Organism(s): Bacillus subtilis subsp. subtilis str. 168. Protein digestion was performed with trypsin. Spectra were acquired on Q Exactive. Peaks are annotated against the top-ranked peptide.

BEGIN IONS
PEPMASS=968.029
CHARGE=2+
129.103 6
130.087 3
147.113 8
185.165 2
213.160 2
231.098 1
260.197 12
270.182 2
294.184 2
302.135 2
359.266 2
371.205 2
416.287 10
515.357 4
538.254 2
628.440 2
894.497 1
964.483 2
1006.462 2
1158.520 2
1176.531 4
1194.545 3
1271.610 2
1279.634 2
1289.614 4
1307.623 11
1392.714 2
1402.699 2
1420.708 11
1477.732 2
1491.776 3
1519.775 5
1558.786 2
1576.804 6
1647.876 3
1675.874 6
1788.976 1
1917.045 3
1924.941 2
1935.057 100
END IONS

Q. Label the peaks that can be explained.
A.
  129.10 y1-H2O
  130.09 y1-NH3
  147.11 y1
  185.17 int LV-CO
  213.16 int LV
  231.10 int TE
  260.20 y2
  270.18 int LVG
  359.27 y3
  371.21 b3
  416.29 y4
  515.36 y5
  628.44 y6
  1006.46 b9
  1176.53 b11-H2O
  1194.55 b11
  1279.63 a12
  1289.61 b12-H2O
  1307.62 b12
  1392.71 a13
  1402.70 b13-H2O
  1420.71 b13
  1491.78 a14
  1519.78 b14
  1558.79 b15-H2O
  1576.80 b15
  1647.88 a16
  1675.87 b16
  1935.06 prec

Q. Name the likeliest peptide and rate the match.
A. VRDGYGQTESTLLVGVLK
Chance of being right: 0.99
Runners-up: none

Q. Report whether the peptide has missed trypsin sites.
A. The missed-cleavage count is 1, with no cut after R2.

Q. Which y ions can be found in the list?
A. y1, y2, y3, y4, y5 and y6.

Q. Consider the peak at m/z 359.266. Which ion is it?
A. That's y3 at m/z 359.266, in other words the last 3 residues (VLK), charge 1+.

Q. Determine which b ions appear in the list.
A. b3, b9, b11, b12, b13, b14, b15 and b16.